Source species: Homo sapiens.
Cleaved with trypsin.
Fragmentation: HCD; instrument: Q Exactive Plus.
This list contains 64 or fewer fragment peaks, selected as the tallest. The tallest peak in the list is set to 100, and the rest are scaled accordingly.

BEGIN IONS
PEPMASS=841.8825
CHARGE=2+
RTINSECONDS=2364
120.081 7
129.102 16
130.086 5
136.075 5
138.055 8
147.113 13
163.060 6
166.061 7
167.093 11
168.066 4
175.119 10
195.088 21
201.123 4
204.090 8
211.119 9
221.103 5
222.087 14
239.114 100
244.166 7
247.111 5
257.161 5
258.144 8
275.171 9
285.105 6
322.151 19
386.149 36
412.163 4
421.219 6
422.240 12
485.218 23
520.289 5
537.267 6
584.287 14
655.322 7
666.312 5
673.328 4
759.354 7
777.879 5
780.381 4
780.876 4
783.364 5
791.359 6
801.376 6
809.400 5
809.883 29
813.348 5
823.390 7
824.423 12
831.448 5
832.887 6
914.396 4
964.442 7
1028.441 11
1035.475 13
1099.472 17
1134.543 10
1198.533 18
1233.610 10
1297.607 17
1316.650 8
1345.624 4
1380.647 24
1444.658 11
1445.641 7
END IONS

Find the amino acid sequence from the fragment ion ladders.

Precursor: m/z 841.8825; charge: 2+; neutral mass: 1681.750 Da.

y-ion ladder, read starting at the C-terminus, from H2O plus a proton (19.018):
y1 147.113: +128.095 = K
y2 275.171: +128.058 = Q
y3 422.240: +147.069 = F
y4 537.267: +115.027 = D
y5 666.312: +129.045 = E
y6 813.348: +147.036 = M(+15.99)
y7 914.396: +101.048 = T
y8 1028.441: +114.045 = N
y9 1099.472: +71.031 = A
y10 1198.533: +99.061 = V
y11 1297.607: +99.074 = V
y12 1444.658: +147.051 = M(+15.99)
Step from the last y ion to MH+: 238.10 = possibly H + T (order not shown)

b-ion series, N-terminus onward, starting at 1.007 (a proton):
b2 239.114: +238.107 = possibly H + T (order not shown)
b3 386.149: +147.035 = M(+15.99)
b4 485.218: +99.069 = V
b5 584.287: +99.069 = V
b6 655.322: +71.035 = A

So far the sequence reads {238.107}M(+15.99)VVANTM(+15.99)EDFQK, with masses in place of the unread parts.

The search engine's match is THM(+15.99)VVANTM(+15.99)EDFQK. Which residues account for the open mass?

Gap 238.107 -> TH (238.107)
The whole peptide comes to 1681.744 Da, against 1681.750 measured.

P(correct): 0.99
Fragment matches:
immonium F: 120.081
y1-H2O: 129.102
y1-NH3: 130.086
y1: 147.113
a2: 211.119
b2-H2O: 221.103
b2: 239.114
internal M(+15.99)V: 247.111
y2-H2O: 257.161
y2-NH3: 258.144
y2: 275.171
b3-CH4SO: 322.151
b3: 386.149
b4-CH4SO: 421.219
y3: 422.240
b4: 485.218
b5-CH4SO: 520.289
y4: 537.267
b5: 584.287
b6: 655.322
y5: 666.312
y13-CH4SO(2+): 759.354
y13(2+): 791.359
precursor-CH4SO(2+): 809.883
y6: 813.348
y7: 914.396
y8-CH4SO: 964.442
y8: 1028.441
y9-CH4SO: 1035.475
y9: 1099.472
y10-CH4SO: 1134.543
y10: 1198.533
y11-CH4SO: 1233.610
y11: 1297.607
y12-CH4SO: 1380.647
y12: 1444.658